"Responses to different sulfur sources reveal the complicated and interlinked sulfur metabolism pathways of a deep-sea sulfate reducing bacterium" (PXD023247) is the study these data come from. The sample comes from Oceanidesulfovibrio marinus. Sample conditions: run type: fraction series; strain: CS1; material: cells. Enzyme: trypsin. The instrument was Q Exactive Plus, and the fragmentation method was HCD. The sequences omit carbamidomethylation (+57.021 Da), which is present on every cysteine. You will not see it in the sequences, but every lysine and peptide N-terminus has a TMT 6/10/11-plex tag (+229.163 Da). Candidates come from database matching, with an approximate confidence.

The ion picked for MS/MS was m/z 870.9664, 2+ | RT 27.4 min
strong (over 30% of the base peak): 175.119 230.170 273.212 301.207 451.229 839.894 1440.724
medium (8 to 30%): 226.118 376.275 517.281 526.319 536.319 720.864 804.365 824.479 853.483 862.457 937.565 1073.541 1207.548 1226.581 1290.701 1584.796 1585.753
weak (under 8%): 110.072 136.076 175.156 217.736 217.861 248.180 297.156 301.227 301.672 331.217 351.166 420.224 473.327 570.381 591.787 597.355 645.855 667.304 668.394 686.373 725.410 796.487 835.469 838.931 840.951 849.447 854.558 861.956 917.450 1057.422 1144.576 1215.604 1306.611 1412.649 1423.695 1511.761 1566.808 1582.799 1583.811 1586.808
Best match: APQAAGVIHTDFER (99%)
PTMs: only the fixed ones; Molecular formula: C74[13C]4H122N21[15N]O23; Monoisotopic mass: 1739.9158 Da; Explained intensity: 64%; Bond coverage: 10 of 13; From protein: Ribosome-binding ATPase YchF (ychF, A0A6P1ZN81); Organism: Oceanidesulfovibrio marinus; Observed mass: 1739.918 Da; Order taken from the database: P2-Q3, T10-D11, F12-E13
Explained peaks: 110.072: immonium H, 175.119: y1, 226.118: internal PQ, 230.170: intact tag, 273.212: a1, 297.156: internal PQA, 301.207: b1, 451.229: y3, 526.319: b3, 597.355: b4, 645.855: b11++, 667.304: y5, 668.394: b5, 720.864: y13++, 725.410: b6, 796.487: a7, 804.365: y6, 824.479: b7, 861.956: p-H2O++, 862.457: p-NH3++, 917.450: y7, 937.565: b8, 1073.541: y9, 1144.576: y10, 1215.604: y11, 1290.701: b11, 1423.695: y13-NH3, 1440.724: y13, 1566.808: b13